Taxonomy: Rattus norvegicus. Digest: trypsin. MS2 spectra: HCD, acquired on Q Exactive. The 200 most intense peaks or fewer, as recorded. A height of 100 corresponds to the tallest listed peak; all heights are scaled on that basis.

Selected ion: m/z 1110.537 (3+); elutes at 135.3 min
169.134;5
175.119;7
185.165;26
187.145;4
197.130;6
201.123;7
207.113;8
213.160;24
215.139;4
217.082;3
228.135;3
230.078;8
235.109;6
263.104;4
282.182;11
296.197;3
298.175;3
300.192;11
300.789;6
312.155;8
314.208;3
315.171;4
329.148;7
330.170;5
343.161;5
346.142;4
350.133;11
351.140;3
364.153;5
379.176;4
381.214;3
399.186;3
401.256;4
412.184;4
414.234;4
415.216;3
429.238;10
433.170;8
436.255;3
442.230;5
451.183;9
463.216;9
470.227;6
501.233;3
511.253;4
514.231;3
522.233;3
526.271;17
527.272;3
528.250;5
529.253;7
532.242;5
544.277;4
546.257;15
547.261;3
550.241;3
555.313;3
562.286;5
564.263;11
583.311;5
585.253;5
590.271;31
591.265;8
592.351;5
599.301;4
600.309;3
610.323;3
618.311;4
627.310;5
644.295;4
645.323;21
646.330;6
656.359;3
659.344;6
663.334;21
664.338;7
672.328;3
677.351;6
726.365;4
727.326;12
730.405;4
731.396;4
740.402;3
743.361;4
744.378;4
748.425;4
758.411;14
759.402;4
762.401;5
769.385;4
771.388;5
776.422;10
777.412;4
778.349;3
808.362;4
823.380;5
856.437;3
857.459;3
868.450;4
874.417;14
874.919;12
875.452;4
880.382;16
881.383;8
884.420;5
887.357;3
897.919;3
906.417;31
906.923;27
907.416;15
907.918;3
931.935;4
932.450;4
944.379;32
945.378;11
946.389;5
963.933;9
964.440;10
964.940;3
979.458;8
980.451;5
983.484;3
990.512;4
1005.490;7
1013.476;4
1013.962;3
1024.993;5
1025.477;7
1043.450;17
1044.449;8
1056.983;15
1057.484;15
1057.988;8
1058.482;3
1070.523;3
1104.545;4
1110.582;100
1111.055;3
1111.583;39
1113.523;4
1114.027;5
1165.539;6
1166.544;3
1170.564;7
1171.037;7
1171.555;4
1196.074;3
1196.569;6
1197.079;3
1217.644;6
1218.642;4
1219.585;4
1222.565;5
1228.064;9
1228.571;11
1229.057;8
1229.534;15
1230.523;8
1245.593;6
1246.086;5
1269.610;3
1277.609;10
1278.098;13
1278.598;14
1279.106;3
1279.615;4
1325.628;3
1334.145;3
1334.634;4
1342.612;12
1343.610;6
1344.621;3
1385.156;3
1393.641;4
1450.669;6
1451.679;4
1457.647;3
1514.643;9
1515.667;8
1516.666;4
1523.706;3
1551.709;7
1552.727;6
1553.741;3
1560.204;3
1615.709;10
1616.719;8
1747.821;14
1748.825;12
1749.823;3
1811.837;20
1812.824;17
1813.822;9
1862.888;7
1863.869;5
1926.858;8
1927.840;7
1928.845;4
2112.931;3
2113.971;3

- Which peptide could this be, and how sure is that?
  {"VLSFDTLVDNISVDPVTGDLWVGC[Carbamidomethyl]HPNGM[Oxidation]R": 0.99}

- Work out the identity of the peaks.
  y8 (944.38); y5 (590.27); y16 2+ (906.42); y16 2+ iso1 (906.92); a2 (185.17); b2 (213.16); b6-H2O (645.32); b6 (663.33); y16 (1811.84); y9 (1043.45); y5-CH4SO (526.27); y8-CH4SO (880.38); y10 (1229.53); y19 2+ (1056.98); y16 2+ iso2 (907.42); y19 2+ iso1 (1057.48); y16-CH4SO 2+ (874.42); b7-H2O (758.41); y6 (727.33); y16-CH4SO 2+ iso1 (874.92); y11 (1342.61); b3-H2O (282.18); y8 iso1 (945.38); int(SFD) (350.13); y22 2+ iso1 (1228.57); b3 (300.19); int(DTLV) (429.24); y17 2+ iso1 (964.44); y23 2+ (1277.61); b7 (776.42); y14 (1615.71); y13 (1514.64); int(SFDT) (451.18); int(LSFD) (463.22); y17 2+ (963.93); y22 2+ (1228.06); y14 iso1 (1616.72); int(VDP) (312.16); y8-CH4SO iso1 (881.38); y19 2+ iso2 (1057.99); int(SF-CO) (207.11); y9 iso1 (1044.45); y9-CH4SO (979.46); int(DN) (230.08); y17 (1926.86); y14-CH4SO (1551.71); int(VDN) (329.15); y1 (175.12); b6 iso1 (664.34); int(LS) (201.12); y11 iso1 (1343.61); y10-CH4SO (1165.54); y13-CH4SO (1450.67); int(PVTGD) (470.23); b11 (1217.64); int(SF) (235.11); y23-CH4SO 2+ (1245.59); int(PV) (197.13); b6-H2O iso1 (646.33); y20 2+ iso1 (1114.03); y8 iso2 (946.39); int(FDT) (364.15); int(DNI) (343.16); y23-CH4SO 2+ iso1 (1246.09); b5 (562.29); int(PVTGDL) (583.31); int(PV-CO) (169.13); int(LVDN) (442.23); y18 2+ (1013.48); int(TL) (215.14); y14 2+ (808.36); b10 (1104.55); int(FD) (263.10); y13-CH4SO iso1 (1451.68); int(NISV) (414.23); b11 iso1 (1218.64); b9 (990.51); y20 2+ (1113.52); b5-H2O (544.28); int(FDT-H2O) (346.14); a7 (748.43); int(TL-CO) (187.15); y17-CH4SO 2+ (931.94); y3 (379.18); y12-CH4SO (1393.64); y16 2+ iso3 (907.92); y17 2+ iso2 (964.94); int(TLV-H2O) (296.20); int(TLV) (314.21); y19 (2112.93); int(NI) (228.14); int(PVT) (298.18); y7 (887.36); int(SFD) iso1 (351.14); y16-NH3 2+ (897.92); int(DT) (217.08); y19 2+ iso3 (1058.48); y9 2+ (522.23); y10-CH4SO iso1 (1166.54); y5-CH4SO iso1 (527.27); int(ISVD) (415.22); y24-NH3 2+ (1325.63); int(SVDP) (399.19); y12 (1457.65); y11 iso2 (1344.62); y24 2+ (1334.15)

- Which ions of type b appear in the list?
  b2, b3, b5, b6, b7, b9, b10 and b11.

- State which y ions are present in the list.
  y1, y3, y5, y6, y7, y8, y9, y10, y11, y12, y13, y14, y16, y17, y18, y19, y20, y22, y23 and y24.